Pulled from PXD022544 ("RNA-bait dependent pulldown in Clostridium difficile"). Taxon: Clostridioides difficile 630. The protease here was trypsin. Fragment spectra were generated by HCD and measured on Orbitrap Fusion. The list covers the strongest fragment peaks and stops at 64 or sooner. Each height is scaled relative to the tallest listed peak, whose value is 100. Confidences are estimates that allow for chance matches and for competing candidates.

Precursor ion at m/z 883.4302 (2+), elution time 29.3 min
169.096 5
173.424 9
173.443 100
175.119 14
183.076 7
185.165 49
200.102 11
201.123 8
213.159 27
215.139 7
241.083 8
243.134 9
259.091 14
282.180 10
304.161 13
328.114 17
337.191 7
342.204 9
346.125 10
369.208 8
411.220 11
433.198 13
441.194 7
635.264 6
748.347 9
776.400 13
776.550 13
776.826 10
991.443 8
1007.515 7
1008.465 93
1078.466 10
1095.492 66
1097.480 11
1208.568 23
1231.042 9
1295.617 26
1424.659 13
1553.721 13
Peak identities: 175.119 y1, 304.161 y2, 433.198 y3, 635.264 y5, 748.347 y6, 1008.465 y8, 1095.492 y9, 1208.568 y10, 1295.617 y11, 1424.659 y12, 1553.721 y13, 213.159 b2, 342.204 b3, 991.443 y8-NH3, 1078.466 y9-NH3, 185.165 a2, 201.123 internal SL, 215.139 internal IE-CO, 241.083 internal EE-H2O, 243.134 internal IE, 259.091 internal EE, 328.114 internal EES-H2O, 346.125 internal EES
Best match: VIEESLSPYLSDEER
Match probability: 0.99
Alternative assignments: none
Calculated mass: 1764.8418 Da
Mass error: +2.3 ppm
Explained intensity: 66%
Precursor neutral mass: 1764.846 Da